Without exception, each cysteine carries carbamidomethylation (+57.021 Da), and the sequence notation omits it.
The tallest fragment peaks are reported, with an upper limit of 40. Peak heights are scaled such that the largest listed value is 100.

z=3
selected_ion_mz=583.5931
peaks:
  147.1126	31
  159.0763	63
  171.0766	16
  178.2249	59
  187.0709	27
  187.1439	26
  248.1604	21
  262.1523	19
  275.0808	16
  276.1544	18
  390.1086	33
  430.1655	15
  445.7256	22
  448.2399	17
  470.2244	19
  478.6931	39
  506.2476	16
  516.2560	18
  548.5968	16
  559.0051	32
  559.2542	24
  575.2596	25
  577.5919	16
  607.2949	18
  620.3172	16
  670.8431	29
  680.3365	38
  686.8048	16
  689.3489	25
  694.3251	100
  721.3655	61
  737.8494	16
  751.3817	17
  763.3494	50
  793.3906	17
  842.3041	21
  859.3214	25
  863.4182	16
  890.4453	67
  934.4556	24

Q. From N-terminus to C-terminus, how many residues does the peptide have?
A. Its length is 15 residues.

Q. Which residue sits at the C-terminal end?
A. Lysine, i.e. K.

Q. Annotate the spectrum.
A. 694.3251 -> y6, 890.4453 -> y8, 478.6931 -> b8^2, 680.3365 -> y12^2, 390.1086 -> b3, 147.1126 -> y1, 859.3214 -> b7, 445.7256 -> y8^2, 842.3041 -> b7-NH3, 248.1604 -> y2, 470.2244 -> internal-PDKE, 607.2949 -> y5, 793.3906 -> y7, 506.2476 -> y4, 577.5919 -> precursor-H2O^3, 737.8494 -> y13^2, 275.0808 -> b2, 430.1655 -> b7^2

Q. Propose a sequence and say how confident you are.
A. CNDPDKEPVSTEETK
Confidence: 99%
Also possible: -

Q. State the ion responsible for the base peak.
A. m/z 694.3251 is assigned as y6, that is, the last 6 residues (STEETK), charge 1+.

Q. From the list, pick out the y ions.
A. y1, y2, y4, y5, y6, y7, y8, y12 and y13.

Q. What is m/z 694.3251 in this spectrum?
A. It is y6 at m/z 694.3251: the last 6 residues (STEETK), charge 1+.

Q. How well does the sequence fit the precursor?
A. The expected m/z is 583.5930, making the error +0.2 ppm.